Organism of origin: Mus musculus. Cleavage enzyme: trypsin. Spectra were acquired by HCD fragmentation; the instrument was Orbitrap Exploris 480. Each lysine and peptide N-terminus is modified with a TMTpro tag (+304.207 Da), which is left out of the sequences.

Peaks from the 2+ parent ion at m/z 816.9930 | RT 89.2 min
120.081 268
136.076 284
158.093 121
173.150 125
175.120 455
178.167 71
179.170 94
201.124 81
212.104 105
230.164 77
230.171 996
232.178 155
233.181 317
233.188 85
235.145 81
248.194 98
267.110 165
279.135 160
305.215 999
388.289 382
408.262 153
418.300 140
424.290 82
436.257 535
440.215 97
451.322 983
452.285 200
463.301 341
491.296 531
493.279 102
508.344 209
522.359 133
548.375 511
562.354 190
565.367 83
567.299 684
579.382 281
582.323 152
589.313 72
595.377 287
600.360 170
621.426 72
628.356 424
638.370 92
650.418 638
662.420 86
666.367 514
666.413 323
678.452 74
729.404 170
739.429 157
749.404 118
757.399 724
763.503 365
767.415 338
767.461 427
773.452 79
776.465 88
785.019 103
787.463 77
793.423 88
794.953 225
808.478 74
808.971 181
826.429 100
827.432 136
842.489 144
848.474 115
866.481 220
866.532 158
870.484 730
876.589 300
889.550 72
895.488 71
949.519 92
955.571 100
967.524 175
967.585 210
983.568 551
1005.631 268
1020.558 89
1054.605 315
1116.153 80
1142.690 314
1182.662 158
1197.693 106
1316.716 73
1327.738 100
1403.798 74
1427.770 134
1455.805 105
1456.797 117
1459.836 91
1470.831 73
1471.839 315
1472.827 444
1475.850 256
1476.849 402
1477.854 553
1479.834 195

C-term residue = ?
Lysine, written K.

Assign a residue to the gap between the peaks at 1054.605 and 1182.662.
The match is glutamine (Q): gap 128.057, residue mass 128.059.

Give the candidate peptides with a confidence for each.
WHELLAQK
Confidence: confident

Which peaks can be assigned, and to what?
305.215 = intact tag; 451.322 = y1; 463.301 = a1; 491.296 = b1; 493.279 = int. HELL; 562.354 = y2-17; 579.382 = y2; 600.360 = a2; 628.356 = b2; 650.418 = y3; 729.404 = a3; 757.399 = b3; 763.503 = y4; 808.478 = precursor-17^2; 842.489 = a4; 870.484 = b4; 876.589 = y5; 955.571 = a5; 983.568 = b5; 1005.631 = y6; 1054.605 = b6; 1142.690 = y7; 1182.662 = b7